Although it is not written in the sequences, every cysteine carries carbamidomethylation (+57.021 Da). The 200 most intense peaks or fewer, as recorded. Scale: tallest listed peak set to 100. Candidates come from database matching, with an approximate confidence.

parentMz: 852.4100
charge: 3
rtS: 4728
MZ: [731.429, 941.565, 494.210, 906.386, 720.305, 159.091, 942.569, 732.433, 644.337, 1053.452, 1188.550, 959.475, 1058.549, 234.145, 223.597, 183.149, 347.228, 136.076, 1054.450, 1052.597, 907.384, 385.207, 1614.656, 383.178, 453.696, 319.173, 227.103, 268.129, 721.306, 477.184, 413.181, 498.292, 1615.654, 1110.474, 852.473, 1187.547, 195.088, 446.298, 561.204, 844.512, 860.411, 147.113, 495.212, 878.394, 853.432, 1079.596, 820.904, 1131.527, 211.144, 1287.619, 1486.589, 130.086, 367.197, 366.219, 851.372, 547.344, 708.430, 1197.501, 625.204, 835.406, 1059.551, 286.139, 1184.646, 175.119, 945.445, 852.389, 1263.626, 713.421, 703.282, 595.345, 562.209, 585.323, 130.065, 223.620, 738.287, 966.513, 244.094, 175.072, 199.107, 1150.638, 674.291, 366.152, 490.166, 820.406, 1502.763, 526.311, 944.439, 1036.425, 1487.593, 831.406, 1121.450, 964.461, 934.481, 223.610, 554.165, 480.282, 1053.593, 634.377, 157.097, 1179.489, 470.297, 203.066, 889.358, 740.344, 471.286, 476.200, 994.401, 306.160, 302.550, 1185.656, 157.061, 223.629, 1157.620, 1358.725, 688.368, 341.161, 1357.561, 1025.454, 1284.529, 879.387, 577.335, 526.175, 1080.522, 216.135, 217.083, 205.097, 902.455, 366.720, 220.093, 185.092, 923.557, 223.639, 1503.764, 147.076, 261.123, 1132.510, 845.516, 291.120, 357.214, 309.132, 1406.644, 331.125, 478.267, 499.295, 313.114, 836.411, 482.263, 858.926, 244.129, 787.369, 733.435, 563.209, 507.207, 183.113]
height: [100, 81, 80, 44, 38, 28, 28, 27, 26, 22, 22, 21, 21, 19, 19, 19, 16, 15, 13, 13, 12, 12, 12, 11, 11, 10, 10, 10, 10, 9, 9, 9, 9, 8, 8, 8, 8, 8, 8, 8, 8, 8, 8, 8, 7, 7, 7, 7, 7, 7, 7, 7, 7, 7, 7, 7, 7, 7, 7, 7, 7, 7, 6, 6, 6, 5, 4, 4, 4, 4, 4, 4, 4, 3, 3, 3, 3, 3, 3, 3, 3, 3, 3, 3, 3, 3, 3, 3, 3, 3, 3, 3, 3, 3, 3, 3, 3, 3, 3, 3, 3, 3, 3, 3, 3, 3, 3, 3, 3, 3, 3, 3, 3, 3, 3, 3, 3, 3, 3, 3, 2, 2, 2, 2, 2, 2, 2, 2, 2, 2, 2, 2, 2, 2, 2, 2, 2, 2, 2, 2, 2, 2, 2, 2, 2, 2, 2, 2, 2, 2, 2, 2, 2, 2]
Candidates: {"HGNGQPEWFGSSSDQPLPSTVLSK": "99%"}
Precursor mass error: -0.3 ppm; Matched intensity: 68%; Bond coverage: 21 of 23; From protein: Rieske domain-containing protein (KK1_022243, A0A151TNL8); Residues: 426-449; Precursor neutral mass: 2554.208 Da
Assigned peaks: 147.11 -> y1 | 234.15 -> y2 | 347.23 -> y3 | 446.30 -> y4 | 547.34 -> y5 | 634.38 -> y6 | 731.43 -> y7 | 366.22 -> y7^2+ | 844.51 -> y8 | 941.57 -> y9 | 471.29 -> y9^2+ | 1184.65 -> y11 | 1358.73 -> y13 | 1502.76 -> y15 | 195.09 -> b2 | 309.13 -> b3 | 366.15 -> b4 | 494.21 -> b5 | 720.31 -> b7 | 906.39 -> b8 | 453.70 -> b8^2+ | 1053.45 -> b9 | 1110.47 -> b10 | 1197.50 -> b11 | 1284.53 -> b12 | 1486.59 -> b14 | 1614.66 -> b15 | 130.09 -> y1-NH3 | 216.14 -> y2-H2O | 713.42 -> y7-H2O | 357.21 -> y7-H2O^2+ | 923.56 -> y9-H2O | 1052.60 -> y10-NH3 | 526.31 -> y10-H2O^2+ | 291.12 -> b3-H2O | 476.20 -> b5-H2O | 477.18 -> b5-NH3 | 703.28 -> b7-NH3 | 889.36 -> b8-NH3 | 1036.43 -> b9-NH3 | 1179.49 -> b11-H2O | 878.39 -> a8 | 1025.45 -> a9 | 147.08 -> internal SS-CO | 157.06 -> internal SS-H2O | 157.10 -> internal PS-CO | 175.07 -> internal SS | 183.15 -> internal PL-CO | 185.09 -> internal PS | 199.11 -> internal PE-CO | 203.07 -> internal SD | 205.10 -> internal FG | 211.14 -> internal PL | 227.10 -> internal PE | 244.09 -> internal DQ | 268.13 -> internal PST-H2O | 286.14 -> internal PST | 313.11 -> internal SDQ-H2O | 331.13 -> internal SDQ | 385.21 -> internal PSTV | 413.18 -> internal PEW | 498.29 -> internal PSTVL | 585.32 -> internal PSTVLS | 595.35 -> internal PLPSTV | 159.09 -> immonium W | 366.72 -> y7^2+ 13C | 495.21 -> b5 13C | 499.30 -> internal PSTVL 13C | 721.31 -> b7 13C | 732.43 -> y7 13C | 733.44 -> y7 13C2 | 845.52 -> y8 13C | 907.38 -> b8 13C | 942.57 -> y9 13C | 1053.59 -> y10-NH3 13C | 1054.45 -> b9 13C | 1185.66 -> y11 13C | 1487.59 -> b14 13C | 1503.76 -> y15 13C | 1615.65 -> b15 13C

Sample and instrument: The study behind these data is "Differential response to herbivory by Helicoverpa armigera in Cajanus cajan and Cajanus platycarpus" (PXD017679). The sample was obtained from Cajanus cajan. Experimental condition: material: leaf. The protease here was trypsin. Measurements were performed with Q Exactive HF as the instrument.